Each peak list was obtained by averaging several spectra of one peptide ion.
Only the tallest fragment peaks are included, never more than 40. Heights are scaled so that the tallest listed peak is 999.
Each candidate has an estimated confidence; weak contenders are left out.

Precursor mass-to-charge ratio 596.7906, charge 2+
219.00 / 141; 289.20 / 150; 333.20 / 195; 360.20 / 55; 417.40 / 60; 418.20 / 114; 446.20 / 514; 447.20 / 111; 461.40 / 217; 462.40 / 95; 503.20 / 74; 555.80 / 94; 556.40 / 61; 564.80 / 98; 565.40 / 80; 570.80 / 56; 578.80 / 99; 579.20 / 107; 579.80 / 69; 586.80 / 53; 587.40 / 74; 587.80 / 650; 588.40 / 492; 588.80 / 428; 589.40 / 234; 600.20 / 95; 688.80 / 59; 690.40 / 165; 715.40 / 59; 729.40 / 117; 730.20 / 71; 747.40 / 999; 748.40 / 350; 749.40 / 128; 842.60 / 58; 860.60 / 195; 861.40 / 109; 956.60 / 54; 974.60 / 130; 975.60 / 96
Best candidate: M[+15.9949]ANIGTQTAGGR
Probability correct: 0.99
Could also be: none in contention
Modifications: oxidation on M1
Order taken from the database: M1-A2, G10-R12
Labelled peaks:
219.00,b2
289.20,y3
333.20,b3
360.20,y4
418.20,a4
446.20,b4
447.20,b4 isotope
461.40,y5
503.20,b5
587.40,b6-NH3
587.80,prec-H2O++
589.40,y6
690.40,y7
715.40,b7-NH3
729.40,y8-H2O
747.40,y8
748.40,y8 isotope
842.60,y9-H2O
860.60,y9
861.40,y9 isotope
956.60,y10-H2O
974.60,y10
975.60,y10 isotope

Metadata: Biological source: Danio rerio. Peptides were fragmented with CID. Fragments were measured at unit resolution, so match them within 0.5 m/z.